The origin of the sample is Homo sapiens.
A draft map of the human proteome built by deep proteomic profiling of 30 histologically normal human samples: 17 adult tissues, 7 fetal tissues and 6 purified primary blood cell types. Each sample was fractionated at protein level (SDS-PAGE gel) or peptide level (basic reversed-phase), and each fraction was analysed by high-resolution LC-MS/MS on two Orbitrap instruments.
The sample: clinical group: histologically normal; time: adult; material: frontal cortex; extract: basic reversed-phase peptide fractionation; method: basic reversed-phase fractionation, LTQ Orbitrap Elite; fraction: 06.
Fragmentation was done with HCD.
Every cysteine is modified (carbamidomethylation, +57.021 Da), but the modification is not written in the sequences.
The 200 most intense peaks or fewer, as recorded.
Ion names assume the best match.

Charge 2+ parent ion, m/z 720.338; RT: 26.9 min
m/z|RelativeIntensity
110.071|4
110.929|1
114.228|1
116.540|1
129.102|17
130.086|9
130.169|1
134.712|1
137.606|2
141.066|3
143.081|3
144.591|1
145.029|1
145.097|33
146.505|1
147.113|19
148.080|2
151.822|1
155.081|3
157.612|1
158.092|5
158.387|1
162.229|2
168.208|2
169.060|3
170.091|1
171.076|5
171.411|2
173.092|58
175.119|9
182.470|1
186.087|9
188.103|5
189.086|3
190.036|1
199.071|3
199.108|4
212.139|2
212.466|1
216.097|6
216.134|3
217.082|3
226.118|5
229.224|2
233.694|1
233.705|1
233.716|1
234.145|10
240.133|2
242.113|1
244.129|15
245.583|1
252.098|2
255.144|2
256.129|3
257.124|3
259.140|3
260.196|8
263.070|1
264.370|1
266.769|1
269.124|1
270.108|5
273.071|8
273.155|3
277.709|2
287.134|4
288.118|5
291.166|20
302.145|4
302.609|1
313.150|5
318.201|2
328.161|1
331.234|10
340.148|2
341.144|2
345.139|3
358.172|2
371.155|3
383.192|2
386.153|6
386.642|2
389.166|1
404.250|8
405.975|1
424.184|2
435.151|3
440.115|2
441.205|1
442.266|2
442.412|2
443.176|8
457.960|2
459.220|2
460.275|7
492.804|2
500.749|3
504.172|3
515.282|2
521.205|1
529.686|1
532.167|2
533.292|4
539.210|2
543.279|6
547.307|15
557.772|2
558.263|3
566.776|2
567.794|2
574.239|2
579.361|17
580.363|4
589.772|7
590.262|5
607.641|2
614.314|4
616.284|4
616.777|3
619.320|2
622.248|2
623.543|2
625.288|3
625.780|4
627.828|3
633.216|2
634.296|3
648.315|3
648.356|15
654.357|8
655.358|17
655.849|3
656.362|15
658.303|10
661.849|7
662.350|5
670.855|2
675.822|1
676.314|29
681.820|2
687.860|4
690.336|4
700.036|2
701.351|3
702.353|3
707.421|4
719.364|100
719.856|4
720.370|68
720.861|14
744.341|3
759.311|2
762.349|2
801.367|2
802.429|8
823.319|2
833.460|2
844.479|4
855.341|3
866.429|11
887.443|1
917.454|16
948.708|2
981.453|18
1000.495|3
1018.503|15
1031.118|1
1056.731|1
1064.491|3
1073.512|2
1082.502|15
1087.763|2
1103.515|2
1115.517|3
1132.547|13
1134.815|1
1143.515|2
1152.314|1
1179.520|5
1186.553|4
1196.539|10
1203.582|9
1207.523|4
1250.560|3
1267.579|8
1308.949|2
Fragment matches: 173.092 b2; 145.097 a2; 147.113 y1; 981.453 y9; 129.102 y1-H2O; 917.454 y9-CH4SO; 648.356 y6; 1018.503 y10-CH4SO; 244.129 b3; 1082.502 y10; 547.307 y5; 1132.547 y11-CH4SO; 866.429 y8; 331.234 y3; 1196.539 y11; 130.086 y1-NH3; 186.087 internal-AN; 1203.582 y12-CH4SO; 1267.579 y12; 260.196 y2; 802.429 y8-CH4SO; 460.275 y4; 589.772 y11-H2O(2+); 216.097 internal-NT; 590.262 y11-NH3(2+); 226.118 b3-H2O; 288.118 internal-SEA; 158.092 internal-AN-CO; 188.103 internal-NT-CO; 1179.520 y11-NH3; 171.076 internal-TS-H2O; 270.108 internal-SEA-H2O; 287.134 internal-ANT; 625.780 y12-NH3(2+); 143.081 internal-AA; 1064.491 y10-H2O; 625.288 y12-H2O(2+); 189.086 internal-TS; 217.082 internal-TD; 435.151 internal-TDM(+15.99)A; 1250.560 y12-NH3; 199.071 internal-TD-H2O; 155.081 b2-H2O; 634.296 y12(2+); 216.134 a3; 257.124 internal-AAN; 341.144 b4-NH3; 358.172 b4; 442.266 y4-H2O; 459.220 b5; 441.205 b5-H2O; 269.124 internal-ANT-H2O; 389.166 internal-ATSE; 263.070 internal-DM(+15.99)
Peptide: TAANTDM(+15.99)ATSEALK
How sure: very strong, 99%
Alternative assignments: nothing close
PTMs: oxidation on M7
Formula: C57H98N16O25S
Protein: Dynamin-1-like protein (DNM1L, O00429)
Protein's organism: Homo sapiens
Observed mass: 1438.661 Da
Order taken from the database: T1-A2, M7-A8